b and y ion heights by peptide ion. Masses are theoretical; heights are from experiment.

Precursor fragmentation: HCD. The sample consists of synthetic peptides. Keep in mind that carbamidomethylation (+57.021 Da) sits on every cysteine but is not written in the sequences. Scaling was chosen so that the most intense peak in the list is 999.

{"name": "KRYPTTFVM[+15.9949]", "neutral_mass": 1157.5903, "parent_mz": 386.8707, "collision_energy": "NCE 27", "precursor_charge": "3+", "peak_mz": [166.053, 265.122, 273.163, 285.203, 323.687, 374.211, 447.745, 497.279, 545.319, 646.367, 747.415, 894.483], "intensity": [999, 70, 10, 30, 20, 110, 599, 220, 10, 60, 80, 320], "ion": ["y1", "y2", "b4 2+", "b2", "b5 2+", "b6 2+", "b7 2+", "b8 2+", "b4", "b5", "b6", "b7"]}

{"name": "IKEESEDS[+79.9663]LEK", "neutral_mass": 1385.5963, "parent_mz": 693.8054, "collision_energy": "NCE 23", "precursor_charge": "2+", "peak_mz": [147.113, 242.186, 276.155, 371.229, 389.239, 500.271, 556.238, 587.304, 637.263, 716.346, 800.307, 831.373, 887.339, 998.371, 1016.382, 1145.425, 1240.498], "intensity": [180, 629, 120, 200, 120, 210, 250, 70, 719, 90, 40, 270, 360, 150, 230, 999, 240], "ion": ["y1", "b2", "y2", "b3", "y3", "b4", "y4", "b5", "y10 2+", "b6", "y6", "b7", "y7", "b8", "y8", "y9", "b10"]}

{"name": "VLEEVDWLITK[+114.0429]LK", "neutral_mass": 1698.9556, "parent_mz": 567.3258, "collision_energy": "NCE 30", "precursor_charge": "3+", "peak_mz": [147.113, 213.160, 260.197, 342.202, 358.737, 471.245, 502.335, 603.382, 685.340, 716.466, 829.551, 871.420, 984.504, 1015.630, 1130.657], "intensity": [80, 190, 110, 70, 110, 70, 230, 999, 230, 909, 270, 250, 90, 70, 90], "ion": ["y1", "b2", "y2", "b3", "y5 2+", "b4", "y3", "y4", "b6", "y5", "y6", "b7", "b8", "y7", "y8"]}

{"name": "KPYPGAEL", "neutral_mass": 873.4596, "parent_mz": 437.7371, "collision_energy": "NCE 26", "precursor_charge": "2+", "peak_mz": [132.102, 226.155, 261.145, 307.668, 372.190, 389.218, 486.256, 543.293, 614.330, 649.319, 743.372], "intensity": [589, 140, 30, 20, 50, 170, 140, 180, 659, 60, 999], "ion": ["y1", "b2", "y2", "b6 2+", "b7 2+", "b3", "y5", "b5", "b6", "y6", "b7"]}